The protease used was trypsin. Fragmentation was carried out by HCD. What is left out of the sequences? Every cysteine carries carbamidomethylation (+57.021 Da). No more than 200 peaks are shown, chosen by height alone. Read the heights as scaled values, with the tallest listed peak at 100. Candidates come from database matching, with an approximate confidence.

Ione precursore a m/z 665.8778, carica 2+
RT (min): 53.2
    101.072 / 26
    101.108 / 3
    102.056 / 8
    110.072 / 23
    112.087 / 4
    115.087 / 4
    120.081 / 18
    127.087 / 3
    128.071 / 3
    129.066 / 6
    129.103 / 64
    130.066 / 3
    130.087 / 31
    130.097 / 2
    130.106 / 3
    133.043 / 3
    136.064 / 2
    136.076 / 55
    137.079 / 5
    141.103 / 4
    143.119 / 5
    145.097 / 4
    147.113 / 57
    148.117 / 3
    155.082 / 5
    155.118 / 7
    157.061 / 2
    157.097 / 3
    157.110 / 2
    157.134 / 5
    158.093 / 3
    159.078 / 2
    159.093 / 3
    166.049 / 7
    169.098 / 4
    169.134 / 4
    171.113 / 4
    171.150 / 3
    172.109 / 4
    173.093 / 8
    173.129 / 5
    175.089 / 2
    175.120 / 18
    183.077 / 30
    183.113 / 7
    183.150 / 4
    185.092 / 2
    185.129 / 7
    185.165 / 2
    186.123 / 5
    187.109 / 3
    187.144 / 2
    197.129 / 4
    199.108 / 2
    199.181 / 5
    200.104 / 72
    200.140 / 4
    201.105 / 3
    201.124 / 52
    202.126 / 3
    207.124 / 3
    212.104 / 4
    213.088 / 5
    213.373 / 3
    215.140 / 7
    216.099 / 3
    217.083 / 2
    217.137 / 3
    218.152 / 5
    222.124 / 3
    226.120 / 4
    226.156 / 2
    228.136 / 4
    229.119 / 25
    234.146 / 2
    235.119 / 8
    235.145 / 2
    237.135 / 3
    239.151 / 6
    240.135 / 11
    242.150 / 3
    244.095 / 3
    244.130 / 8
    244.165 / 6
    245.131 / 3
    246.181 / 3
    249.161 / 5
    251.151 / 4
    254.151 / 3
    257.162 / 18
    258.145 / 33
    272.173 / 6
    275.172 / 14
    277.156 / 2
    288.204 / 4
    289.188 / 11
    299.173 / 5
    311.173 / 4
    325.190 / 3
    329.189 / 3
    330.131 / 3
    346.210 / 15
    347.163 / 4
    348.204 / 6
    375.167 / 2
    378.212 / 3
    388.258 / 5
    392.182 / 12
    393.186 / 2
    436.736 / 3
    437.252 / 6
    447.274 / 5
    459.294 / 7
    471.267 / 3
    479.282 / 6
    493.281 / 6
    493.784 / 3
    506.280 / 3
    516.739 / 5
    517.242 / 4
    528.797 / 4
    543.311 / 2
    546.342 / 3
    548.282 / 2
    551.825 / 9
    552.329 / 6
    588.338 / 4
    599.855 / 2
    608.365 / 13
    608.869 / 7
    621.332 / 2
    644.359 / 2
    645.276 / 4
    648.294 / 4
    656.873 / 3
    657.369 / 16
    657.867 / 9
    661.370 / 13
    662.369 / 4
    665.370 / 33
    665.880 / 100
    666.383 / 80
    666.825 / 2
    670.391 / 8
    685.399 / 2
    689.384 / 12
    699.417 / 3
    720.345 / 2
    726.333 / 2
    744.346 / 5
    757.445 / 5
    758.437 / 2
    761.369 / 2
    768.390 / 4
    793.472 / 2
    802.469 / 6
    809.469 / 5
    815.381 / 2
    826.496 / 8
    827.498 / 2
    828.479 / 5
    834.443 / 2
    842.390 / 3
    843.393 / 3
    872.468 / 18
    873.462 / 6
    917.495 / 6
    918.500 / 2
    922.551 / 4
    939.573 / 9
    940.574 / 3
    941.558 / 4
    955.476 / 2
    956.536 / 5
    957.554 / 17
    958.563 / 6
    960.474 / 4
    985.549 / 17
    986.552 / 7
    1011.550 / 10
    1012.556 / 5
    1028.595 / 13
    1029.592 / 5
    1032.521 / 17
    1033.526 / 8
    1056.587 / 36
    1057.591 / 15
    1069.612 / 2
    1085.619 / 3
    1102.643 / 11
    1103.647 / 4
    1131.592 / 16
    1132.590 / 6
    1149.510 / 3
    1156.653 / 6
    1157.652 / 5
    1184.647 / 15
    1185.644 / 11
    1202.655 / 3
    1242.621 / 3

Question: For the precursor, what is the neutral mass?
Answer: 1329.741 Da, from (m/z − 1.00728) × 2.

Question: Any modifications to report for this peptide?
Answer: None.

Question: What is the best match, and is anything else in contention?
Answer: {"DLYIRPNIAQK": 0.99}

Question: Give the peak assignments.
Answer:
m/z 147.113: y1
m/z 275.172: y2
m/z 346.210: y3
m/z 459.294: y4
m/z 670.391: y6
m/z 826.496: y7
m/z 939.573: y8
m/z 1102.643: y9
m/z 551.825: y9²⁺
m/z 608.365: y10²⁺
m/z 229.119: b2
m/z 392.182: b3
m/z 661.370: b5
m/z 872.468: b7
m/z 436.736: b7²⁺
m/z 985.549: b8
m/z 493.281: b8²⁺
m/z 1056.587: b9
m/z 528.797: b9²⁺
m/z 1184.647: b10
m/z 129.103: y1-H2O
m/z 130.087: y1-NH3
m/z 257.162: y2-H2O
m/z 258.145: y2-NH3
m/z 809.469: y7-NH3
m/z 922.551: y8-NH3
m/z 1085.619: y9-NH3
m/z 543.311: y9-NH3²⁺
m/z 599.855: y10-NH3²⁺
m/z 201.124: a2
m/z 957.554: a8
m/z 1028.595: a9
m/z 1156.653: a10
m/z 656.873: p-H2O²⁺
m/z 657.369: p-NH3²⁺
m/z 665.880: p²⁺
m/z 157.134: int. IA-CO
m/z 172.109: int. AQ-CO
m/z 185.129: int. IA
m/z 200.104: int. AQ
m/z 200.140: int. NI-CO
m/z 212.104: int. PN
m/z 228.136: int. NI
m/z 249.161: int. LY-CO
m/z 277.156: int. LY
m/z 299.173: int. NIA
m/z 325.190: int. PNI
m/z 546.342: int. LYIR
m/z 101.072: imm Q
m/z 101.108: imm K
m/z 112.087: imm R-NH3
m/z 136.076: imm Y
m/z 137.079: imm Y isotope
m/z 148.117: y1 isotope
m/z 201.105: int. AQ isotope
m/z 202.126: a2 isotope
m/z 393.186: b3 isotope
m/z 493.784: b8²⁺ isotope
m/z 552.329: y9²⁺ isotope
m/z 608.869: y10²⁺ isotope
m/z 657.867: p-NH3²⁺ isotope
m/z 662.369: b5 isotope
m/z 666.383: p²⁺ isotope
m/z 827.498: y7 isotope
m/z 940.574: y8 isotope
m/z 958.563: a8 isotope
m/z 986.552: b8 isotope
m/z 1029.592: a9 isotope
m/z 1057.591: b9 isotope
m/z 1103.647: y9 isotope
m/z 1157.652: a10 isotope
m/z 1185.644: b10 isotope

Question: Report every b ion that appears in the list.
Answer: b2, b3, b5, b7, b8, b9 and b10.

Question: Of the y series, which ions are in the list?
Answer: y1, y2, y3, y4, y6, y7, y8, y9 and y10.

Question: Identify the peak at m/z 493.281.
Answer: The peak at m/z 493.281 belongs to b8²⁺, i.e. the first 8 residues (DLYIRPNI), charge 2+.

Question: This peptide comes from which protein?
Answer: FACT complex subunit SPT16 (SUPT16H, Q9Y5B9), residues 664 to 674.